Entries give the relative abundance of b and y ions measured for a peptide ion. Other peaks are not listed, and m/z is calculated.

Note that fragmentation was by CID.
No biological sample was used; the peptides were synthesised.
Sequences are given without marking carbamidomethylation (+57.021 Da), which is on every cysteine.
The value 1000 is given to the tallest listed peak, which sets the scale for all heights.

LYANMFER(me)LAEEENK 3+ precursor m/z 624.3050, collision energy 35
797.880,1000 [y13²⁺]
762.362,140 [y12²⁺]
879.412,140 [y14²⁺]
639.820,90 [y10²⁺]
612.316,80 [b10²⁺]
277.155,70 [b2]
648.284,60 [y5]
719.321,50 [y6]
576.797,40 [b9²⁺]
705.340,40 [y11²⁺]
348.192,20 [b3]
501.764,20 [y8²⁺]
519.241,20 [y4]
520.255,20 [b8²⁺]
566.286,20 [y9²⁺]
593.275,20 [b5]
805.880,20 [b13²⁺]
676.837,10 [b11²⁺]

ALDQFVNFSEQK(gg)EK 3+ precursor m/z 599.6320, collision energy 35
806.884,1000 [y12²⁺]
685.341,200 [y10²⁺]
562.273,110 [y8²⁺]
611.807,90 [y9²⁺]
749.370,80 [y11²⁺]
185.128,40 [b2]
863.426,40 [y13²⁺]
300.155,30 [b3]
505.251,30 [y7²⁺]
518.293,30 [y3]
575.282,30 [b5]
646.352,30 [y4]
674.351,30 [b6]
775.394,30 [y5]
862.427,30 [y6]
428.214,20 [b4]
431.717,20 [y6²⁺]
276.155,10 [y2]
388.201,10 [y5²⁺]
788.394,10 [b7]
825.892,10 [b13²⁺]
1009.495,10 [y7]
1123.538,10 [y8]

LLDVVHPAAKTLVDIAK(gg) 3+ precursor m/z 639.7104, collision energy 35
845.488,1000 [b8]
620.867,500 [y11²⁺]
828.988,450 [b16²⁺]
873.504,300 [y7]
788.464,290 [y14²⁺]
738.930,270 [y13²⁺]
629.880,250 [b12²⁺]
902.520,240 [y16²⁺]
793.469,220 [b15²⁺]
261.156,170 [y1]
689.396,160 [y12²⁺]
387.729,150 [b7²⁺]
772.456,150 [y6]
573.338,140 [b11²⁺]
679.414,130 [b13²⁺]
736.927,130 [b14²⁺]
342.202,110 [b3]
227.175,100 [b2]
332.193,90 [y2]
659.372,90 [y5]
677.398,90 [b6]
445.277,80 [y3]
522.814,80 [b10²⁺]
540.339,80 [b5]
560.304,80 [y4]
441.271,50 [b4]
536.822,50 [y9²⁺]
572.340,50 [y10²⁺]
916.525,50 [b9]
501.303,40 [y8²⁺]
1044.620,40 [b10]
423.248,20 [b8²⁺]
458.766,20 [b9²⁺]
774.451,20 [b7]
1001.599,20 [y8]
1240.726,20 [y11]
437.256,10 [y7²⁺]
1143.673,10 [y10]
1145.668,10 [b11]

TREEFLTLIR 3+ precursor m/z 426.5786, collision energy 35
388.701,1000 [b6²⁺]
502.335,860 [y4]
516.241,380 [b4]
288.203,360 [y2]
663.310,330 [b5]
401.287,290 [y3]
251.671,270 [y4²⁺]
439.224,230 [b7²⁺]
495.766,190 [b8²⁺]
308.213,160 [y5²⁺]
776.394,150 [b6]
332.158,110 [b5²⁺]
615.419,70 [y5]
381.747,60 [y6²⁺]
387.199,60 [b3]
258.156,50 [b2]
552.308,50 [b9²⁺]
175.119,40 [y1]
201.147,30 [y3²⁺]
129.582,20 [b2²⁺]
877.441,20 [b7]

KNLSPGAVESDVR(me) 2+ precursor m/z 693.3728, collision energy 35
1098.543,1000 [b11]
943.484,790 [y9]
288.203,670 [y2]
1030.516,220 [y10]
1257.643,120 [y12]
443.261,100 [b4]
629.325,100 [y12²⁺]
1143.600,90 [y11]
619.305,80 [y5]
718.373,70 [y6]
472.246,50 [y9²⁺]
490.262,50 [y4]
896.484,50 [b9]
356.229,40 [b3]
668.373,40 [b7]
767.441,40 [b8]
846.432,40 [y8]
1197.611,30 [b12]
492.261,20 [b10²⁺]
515.762,20 [y10²⁺]
572.304,20 [y11²⁺]
597.336,20 [b6]
789.410,20 [y7]
243.145,10 [b2]
299.171,10 [b6²⁺]
549.775,10 [b11²⁺]
599.309,10 [b12²⁺]

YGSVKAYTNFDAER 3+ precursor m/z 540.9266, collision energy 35
490.226,1000 [y4]
700.844,727 [y12²⁺]
637.294,576 [y5]
729.355,455 [y13²⁺]
375.199,404 [y3]
426.696,252 [y7²⁺]
492.743,242 [b9²⁺]
508.228,232 [y8²⁺]
751.337,212 [y6]
376.172,192 [y6²⁺]
566.277,192 [b10²⁺]
607.794,172 [y10²⁺]
657.328,172 [y11²⁺]
984.479,172 [b9]
319.151,162 [y5²⁺]
623.791,151 [b11²⁺]
769.388,141 [b7]
606.325,131 [b6]
175.119,121 [y1]
870.436,111 [b8]
221.092,101 [b2]
852.385,91 [y7]
268.147,81 [b5²⁺]
407.193,81 [b4]
723.830,81 [b13²⁺]
435.721,71 [b8²⁺]
304.162,61 [y2]
308.124,61 [b3]
385.198,40 [b7²⁺]
245.616,30 [y4²⁺]
659.309,20 [b12²⁺]
535.287,10 [b5]
543.746,10 [y9²⁺]

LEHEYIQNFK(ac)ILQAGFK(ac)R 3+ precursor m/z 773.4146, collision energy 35
885.465,1000 [b14²⁺]
549.314,840 [y4]
620.352,500 [y5]
729.375,470 [b11²⁺]
861.494,370 [y7]
748.410,330 [y6]
1072.562,260 [b17²⁺]
849.946,250 [b13²⁺]
672.299,240 [b5]
672.833,240 [b10²⁺]
492.293,210 [y3]
974.578,210 [y8]
987.510,180 [b16²⁺]
913.441,120 [b7]
785.383,110 [b6]
431.251,80 [y7²⁺]
345.224,70 [y2]
905.504,70 [y14²⁺]
487.793,60 [y8²⁺]
572.846,60 [y9²⁺]
587.780,60 [b9²⁺]
703.401,40 [y11²⁺]
1027.484,40 [b8]
1144.684,40 [y9]
1344.658,40 [b10]
1457.742,40 [b11]
374.709,30 [y6²⁺]
243.134,20 [b2]
380.193,20 [b3]
457.224,20 [b7²⁺]
514.246,20 [b8²⁺]
646.380,20 [y10²⁺]
1174.553,20 [b9]
1570.826,20 [b12]
509.235,10 [b4]
823.972,10 [y13²⁺]
1103.076,10 [y17²⁺]

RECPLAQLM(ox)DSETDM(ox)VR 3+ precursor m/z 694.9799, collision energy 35
954.910,1000 [b16²⁺]
558.221,954 [y9²⁺]
637.297,930 [y5]
968.498,930 [b8]
855.414,884 [b7]
678.792,791 [y11²⁺]
659.300,768 [b11²⁺]
727.356,674 [b6]
484.753,651 [b8²⁺]
615.784,651 [b10²⁺]
614.763,628 [y10²⁺]
656.318,628 [b5]
1115.434,628 [y9]
723.821,488 [b12²⁺]
766.340,488 [y6]
536.250,465 [y4]
714.311,419 [y12²⁺]
853.372,419 [y7]
446.182,395 [b3]
905.376,395 [b15²⁺]
774.345,372 [b13²⁺]
428.211,279 [b7²⁺]
819.379,209 [y14²⁺]
364.181,186 [b6²⁺]
1228.518,163 [y10]
274.187,140 [y2]
421.223,140 [y3]
328.663,116 [b5²⁺]
543.234,116 [b4]
899.394,116 [y15²⁺]
831.859,93 [b14²⁺]
963.916,70 [y16²⁺]
1230.561,70 [b10]
272.121,47 [b4²⁺]
286.151,47 [b2]
383.674,47 [y6²⁺]
427.190,47 [y7²⁺]
770.853,47 [y13²⁺]

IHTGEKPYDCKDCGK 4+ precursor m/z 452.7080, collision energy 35
384.162,1000 [y6²⁺]
519.894,410 [y13³⁺]
521.254,270 [b9²⁺]
571.734,180 [y9²⁺]
251.150,120 [b2]
565.580,110 [y14³⁺]
382.208,100 [b7²⁺]
443.880,60 [b11³⁺]
364.165,50 [y3]
479.192,30 [y4]
486.211,30 [y12³⁺]
538.262,30 [b5]
482.222,20 [b12³⁺]
523.208,20 [y8²⁺]
554.573,20 [b14³⁺]
666.357,20 [b6]
333.682,10 [b6²⁺]
352.198,10 [b3]
441.676,10 [y7²⁺]

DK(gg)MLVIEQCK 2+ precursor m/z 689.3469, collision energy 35
677.329,1000 [y5]
1020.522,780 [y8]
776.397,750 [y6]
564.245,730 [y4]
889.481,620 [y7]
814.449,490 [b6]
602.297,460 [b4]
631.833,420 [y9²⁺]
489.213,400 [b3]
701.365,400 [b5]
358.172,200 [b2]
445.244,190 [y7²⁺]
943.492,190 [b7]
435.202,120 [y3]
1071.550,110 [b8]
307.143,70 [y2]
1231.581,70 [b9]
388.702,40 [y6²⁺]
472.250,40 [b7²⁺]
510.764,30 [y8²⁺]
616.294,20 [b9²⁺]

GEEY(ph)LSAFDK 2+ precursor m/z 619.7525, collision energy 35
526.720,1000 [y8²⁺]
567.277,740 [y5]
923.391,560 [y7]
480.245,530 [y4]
680.361,500 [y6]
1052.434,470 [y8]
409.208,380 [y3]
559.144,340 [b4]
672.228,300 [b5]
759.260,220 [b6]
262.140,200 [y2]
977.365,200 [b8]
591.242,180 [y9²⁺]
830.297,150 [b7]
1092.392,120 [b9]
187.071,100 [b2]
316.114,80 [b3]
462.199,20 [y7²⁺]